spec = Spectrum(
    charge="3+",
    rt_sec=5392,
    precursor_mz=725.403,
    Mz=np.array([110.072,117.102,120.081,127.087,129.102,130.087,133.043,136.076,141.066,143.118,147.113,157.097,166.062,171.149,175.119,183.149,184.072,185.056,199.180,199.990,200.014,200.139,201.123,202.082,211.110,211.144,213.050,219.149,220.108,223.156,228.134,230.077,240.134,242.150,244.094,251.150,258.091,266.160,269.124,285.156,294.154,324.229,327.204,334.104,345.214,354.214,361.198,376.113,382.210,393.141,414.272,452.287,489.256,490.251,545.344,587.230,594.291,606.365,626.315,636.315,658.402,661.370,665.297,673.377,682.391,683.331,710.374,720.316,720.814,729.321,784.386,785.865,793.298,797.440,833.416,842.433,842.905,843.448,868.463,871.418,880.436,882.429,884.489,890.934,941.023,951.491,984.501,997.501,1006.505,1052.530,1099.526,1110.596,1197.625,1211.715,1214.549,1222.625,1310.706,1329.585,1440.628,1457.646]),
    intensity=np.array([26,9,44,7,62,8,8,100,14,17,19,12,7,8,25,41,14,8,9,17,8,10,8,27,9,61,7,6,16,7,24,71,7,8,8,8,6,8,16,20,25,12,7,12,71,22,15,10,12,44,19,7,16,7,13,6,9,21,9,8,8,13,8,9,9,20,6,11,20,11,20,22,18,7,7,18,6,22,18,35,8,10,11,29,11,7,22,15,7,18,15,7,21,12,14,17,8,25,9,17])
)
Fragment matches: 175.119: y1 +R | 545.344: y5 | 682.391: y6 +H | 868.463: y8 +GE | 997.501: y9 +E | 1110.596: y10 +L | 1197.625: y11 +S | 1310.706: y12 +I | 884.489: y16++ | 941.023: y17++ +I | 157.097: b1 +(+57.02)-V | 294.154: b2 +H | 490.251: y9-H2O++ | 673.377: b12-H2O++ | 129.102: a1 | 266.160: a2 | 110.072: imm H
Putative peptide: (+57.02)-VHITDKLISLEGEHSIIGR (confidence 60%); alternatively VH(+57.02)ITDKLISLEGEHSIIGR (confidence 10%)
Observed mass: 2173.187 Da

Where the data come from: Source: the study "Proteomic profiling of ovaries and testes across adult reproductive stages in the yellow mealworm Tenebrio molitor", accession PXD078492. Sample origin: Tenebrio molitor. The study profiles the proteomes of adult yellow mealworm gonads to follow reproductive ageing. Ovaries and testes were taken from one eclosion cohort at 1, 20 and 50 days after eclosion: newly emerged adults, peak oviposition and post-peak. Conditions of this sample: material: ovary; time: 1 days post-eclosion. Cleaved with trypsin. Instrument = Q Exactive HF; fragmentation = HCD.